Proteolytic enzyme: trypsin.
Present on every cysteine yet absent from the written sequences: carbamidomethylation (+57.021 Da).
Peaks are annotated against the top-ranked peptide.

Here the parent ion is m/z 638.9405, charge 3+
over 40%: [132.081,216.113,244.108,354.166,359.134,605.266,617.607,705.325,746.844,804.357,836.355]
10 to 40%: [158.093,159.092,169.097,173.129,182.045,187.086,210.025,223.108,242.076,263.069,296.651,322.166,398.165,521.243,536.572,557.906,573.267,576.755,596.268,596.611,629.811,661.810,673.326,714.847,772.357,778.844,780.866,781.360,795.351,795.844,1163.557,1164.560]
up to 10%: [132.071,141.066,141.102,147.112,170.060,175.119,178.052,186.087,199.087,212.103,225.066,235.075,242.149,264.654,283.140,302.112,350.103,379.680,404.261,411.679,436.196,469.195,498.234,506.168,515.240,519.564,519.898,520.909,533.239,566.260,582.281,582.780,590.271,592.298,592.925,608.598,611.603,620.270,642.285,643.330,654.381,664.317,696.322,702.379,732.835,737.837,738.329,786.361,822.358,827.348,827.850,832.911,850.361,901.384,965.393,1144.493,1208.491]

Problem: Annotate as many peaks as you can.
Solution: a(2) 216.113 | y(15)-CH4SO++ 804.357 | b(2) 244.108 | y(11)++ 605.266 | y(6)++ 354.166 | y(15)++ 836.355 | y(13)++ 705.325 | p-CH4SO+++ 617.607 | b(3) 359.134 | y(14)-CH4SO++ 746.844 | y(11)-CH4SO++ 573.267 | y(13)-CH4SO++ 673.326 | y(12)++ 661.810 | y(14)++ 778.844 | y(12)-CH4SO++ 629.811 | y(6)-CH4SO++ 322.166 | internal-DM(+15.99) 263.069 | y(1)-NH3 158.093 | y(15)+++ 557.906 | y(10)++ 576.755 | y(11)-H2O++ 596.268 | y(5)++ 296.651 | W immonium 159.092 | y(1) 175.119 | y(7)++ 411.679 | y(13)-H2O++ 696.322 | y(14)+++ isotope 519.898 | y(7)-CH4SO++ 379.680 | y(15)-NH3++ 827.850 | y(14)+++ 519.564 | b(11) 1208.491 | b(4) 506.168 | y(15)-H2O++ 827.348 | y(5) 592.298 | internal-DM(+15.99)S 350.103 | b(11)-CH4SO 1144.493 | b(6)-CH4SO 642.285 | y(4) 436.196 | y(7) 822.358 | internal-WD 302.112 | y(8)++ 469.195 | y(6)-CH4SO 643.330 | y(5)-CH4SO++ 264.654 | y(9)++ 533.239 | internal-M(+15.99)S 235.075

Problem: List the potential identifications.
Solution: GWDM(+15.99)SLGSKDDDRGM(+15.99)GR [confident]